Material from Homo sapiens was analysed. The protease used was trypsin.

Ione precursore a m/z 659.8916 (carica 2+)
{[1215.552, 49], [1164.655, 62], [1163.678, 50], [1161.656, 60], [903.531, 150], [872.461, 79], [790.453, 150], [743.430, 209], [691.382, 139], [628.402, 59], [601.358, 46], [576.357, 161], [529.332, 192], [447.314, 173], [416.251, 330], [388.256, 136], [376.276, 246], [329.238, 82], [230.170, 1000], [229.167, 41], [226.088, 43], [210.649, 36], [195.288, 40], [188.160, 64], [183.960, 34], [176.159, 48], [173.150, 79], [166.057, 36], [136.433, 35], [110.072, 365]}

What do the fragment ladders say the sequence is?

For the precursor at m/z 659.8916 in charge state 2+, the neutral mass is 1317.769 Da.

Start at 19.018 (water plus a proton) and follow the y series from the C-terminus:
y1 376.276: +357.258 = K(+229.16)
y2 447.314: +71.038 = A
y3 576.357: +129.043 = E
y4 691.382: +115.025 = D
y5 790.453: +99.071 = V
y6 903.531: +113.078 = L/I
Delta (MH+ - last y): 415.24 = W with the terminal +229.16

Reading the b ions from the N-terminus, with a proton (1.007) as the start:
b1 416.251: +415.244 = W with the terminal +229.16
b2 529.332: +113.081 = L/I
b3 628.402: +99.070 = V
b4 743.430: +115.028 = D
From the last b ion up to MH+ less water: 557.34 = an unassigned stretch

The sequence assigned to this spectrum is [+229.1629]-WLVDEAK[+229.1629], and its computed mass is 1317.770 Da. The steps do not tell L from I, so the letters chosen there are not shown by the ladders.

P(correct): 0.99
Peak labels: 230.17 = tag ion, 376.28 = y(1), 388.26 = a(1), 416.25 = b(1), 447.31 = y(2), 529.33 = b(2), 576.36 = y(3), 628.40 = b(3), 691.38 = y(4), 743.43 = b(4), 790.45 = y(5), 903.53 = y(6)